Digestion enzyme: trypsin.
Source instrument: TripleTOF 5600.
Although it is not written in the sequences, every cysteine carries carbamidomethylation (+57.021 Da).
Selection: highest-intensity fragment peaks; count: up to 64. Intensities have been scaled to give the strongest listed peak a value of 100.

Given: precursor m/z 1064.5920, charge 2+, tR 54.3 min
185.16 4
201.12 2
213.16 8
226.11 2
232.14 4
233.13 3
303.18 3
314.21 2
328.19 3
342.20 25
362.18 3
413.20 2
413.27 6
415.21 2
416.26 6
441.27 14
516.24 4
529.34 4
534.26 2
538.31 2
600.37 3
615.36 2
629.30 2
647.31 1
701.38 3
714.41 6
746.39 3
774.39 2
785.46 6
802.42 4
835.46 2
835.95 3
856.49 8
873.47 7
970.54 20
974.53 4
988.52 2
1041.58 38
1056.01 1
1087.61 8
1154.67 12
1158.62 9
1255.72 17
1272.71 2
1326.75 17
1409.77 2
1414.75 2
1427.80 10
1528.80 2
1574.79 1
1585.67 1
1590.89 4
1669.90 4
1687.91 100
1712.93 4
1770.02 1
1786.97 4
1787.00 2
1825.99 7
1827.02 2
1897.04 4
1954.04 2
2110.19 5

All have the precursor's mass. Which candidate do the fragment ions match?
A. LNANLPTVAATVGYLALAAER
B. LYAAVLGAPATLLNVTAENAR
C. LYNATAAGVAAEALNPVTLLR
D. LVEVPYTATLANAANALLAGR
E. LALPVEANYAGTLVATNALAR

D: LVEVPYTATLANAANALLAGR. Matched b and y fragment ions: 1 for A, 3 for B, 1 for C, 32 for D and 1 for E.

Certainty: 0.99
Peaks accounted for:
  1687.91 y17
  1041.58 y11
  342.20 b3
  970.54 y10
  1255.72 y13
  1326.75 y14
  441.27 b4
  1154.67 y12
  1427.80 y15
  1158.62 b11
  856.49 y9
  1087.61 b10
  213.16 b2
  873.47 b8
  1825.99 b18
  714.41 y7
  785.46 y8
  413.27 a4
  416.26 y4
  974.53 b9
  1897.04 b19
  185.16 a2
  1590.89 y16
  1712.93 b17
  802.42 b7
  1786.97 y18
  232.14 y2
  529.34 y5
  1669.90 y17-H2O
  701.38 b6
  835.95 y17-NH3^2
  303.18 y3
  328.19 int VEV
  835.46 y17-H2O^2
  1528.80 b15
  314.21 a3
  1272.71 b12
  1409.77 y15-H2O
  1414.75 b14
  1954.04 b20